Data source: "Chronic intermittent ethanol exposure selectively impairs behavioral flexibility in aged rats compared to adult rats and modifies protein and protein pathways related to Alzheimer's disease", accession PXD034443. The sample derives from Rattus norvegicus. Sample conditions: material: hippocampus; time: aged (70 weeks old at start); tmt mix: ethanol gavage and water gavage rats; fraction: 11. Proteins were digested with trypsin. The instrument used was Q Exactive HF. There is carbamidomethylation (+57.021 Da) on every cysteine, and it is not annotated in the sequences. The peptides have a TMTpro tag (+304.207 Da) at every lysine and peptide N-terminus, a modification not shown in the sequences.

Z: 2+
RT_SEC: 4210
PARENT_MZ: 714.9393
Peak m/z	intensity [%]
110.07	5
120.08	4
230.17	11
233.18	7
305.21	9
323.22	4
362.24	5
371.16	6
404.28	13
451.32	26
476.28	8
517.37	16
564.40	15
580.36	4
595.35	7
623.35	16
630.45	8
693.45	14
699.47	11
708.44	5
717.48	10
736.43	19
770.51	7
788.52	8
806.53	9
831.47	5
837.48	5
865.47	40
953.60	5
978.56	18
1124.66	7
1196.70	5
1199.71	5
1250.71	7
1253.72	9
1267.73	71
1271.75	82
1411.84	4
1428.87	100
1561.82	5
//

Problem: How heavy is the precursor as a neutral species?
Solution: It comes to 1427.864 Da, via (m/z − 1.00728) × 2.

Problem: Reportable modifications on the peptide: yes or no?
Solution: Negative.

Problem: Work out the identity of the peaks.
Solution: y1 at 451.32; y2 at 564.40; y3 at 693.45; y4 at 806.53; y5 at 953.60; b1 at 362.24; b2 at 476.28; b3 at 623.35; b4 at 736.43; b5 at 865.47; b6 at 978.56; y4-H2O at 788.52; a3 at 595.35; a4 at 708.44; a5 at 837.48; prec at 1428.87; immonium F at 120.08; cleaved tag at 305.21

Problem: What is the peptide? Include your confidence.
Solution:
#1 GNFLEIK [99%]